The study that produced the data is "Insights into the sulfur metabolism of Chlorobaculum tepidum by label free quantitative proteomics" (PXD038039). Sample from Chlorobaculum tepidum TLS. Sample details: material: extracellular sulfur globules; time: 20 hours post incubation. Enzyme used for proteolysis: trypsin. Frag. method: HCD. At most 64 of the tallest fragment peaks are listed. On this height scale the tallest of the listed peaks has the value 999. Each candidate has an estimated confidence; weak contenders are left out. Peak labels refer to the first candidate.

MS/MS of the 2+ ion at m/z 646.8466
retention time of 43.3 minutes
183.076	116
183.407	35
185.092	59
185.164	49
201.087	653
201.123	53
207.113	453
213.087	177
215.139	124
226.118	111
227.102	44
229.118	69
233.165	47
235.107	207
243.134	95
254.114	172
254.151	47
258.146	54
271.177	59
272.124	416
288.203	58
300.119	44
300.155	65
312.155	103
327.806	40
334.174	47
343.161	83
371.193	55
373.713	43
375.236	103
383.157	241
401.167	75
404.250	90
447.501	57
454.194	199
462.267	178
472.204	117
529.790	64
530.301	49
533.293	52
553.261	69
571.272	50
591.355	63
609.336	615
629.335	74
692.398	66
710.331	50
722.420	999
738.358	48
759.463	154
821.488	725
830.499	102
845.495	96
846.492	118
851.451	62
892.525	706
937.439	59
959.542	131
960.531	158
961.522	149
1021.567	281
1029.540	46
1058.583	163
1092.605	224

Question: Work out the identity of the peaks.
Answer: 288.203 y(2)+ +IR, 375.236 y(3)+ +S, 462.267 y(4)+ +S, 609.336 y(5)+ +F, 722.420 y(6)+ +I, 821.488 y(7)+ +V, 892.525 y(8)+ +A, 1021.567 y(9)+ +E, 1092.605 y(10)+ +A, 201.087 b(2)+ +EA, 272.124 b(3)+ +A, 401.167 b(4)+ +E, 472.204 b(5)+ +A, 571.272 b(6)+ +V, 271.177 y(2)-NH3+, 183.076 b(2)-H2O+, 254.114 b(3)-H2O+, 383.157 b(4)-H2O+, 454.194 b(5)-H2O+, 553.261 b(6)-H2O+, 201.123 internal SI, 207.113 internal FS-CO, 235.107 internal FS, 300.155 internal EAV, 343.161 internal AAEA, 371.193 internal AEAV

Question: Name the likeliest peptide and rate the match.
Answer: EAAEAVIFSSIR
Est. probability: 0.99

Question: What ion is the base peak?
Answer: The ion observed at m/z 722.420 is y(6)+. It represents the last 6 residues (IFSSIR), charge 1+.

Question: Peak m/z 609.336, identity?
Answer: m/z 609.336 is identified as y(5)+, representing the last 5 residues (FSSIR), charge 1+.

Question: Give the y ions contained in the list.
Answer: y2, y3, y4, y5, y6, y7, y8, y9 and y10.

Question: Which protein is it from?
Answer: Arginine--tRNA ligase (argS, Q8KGF3), residues 224 to 235.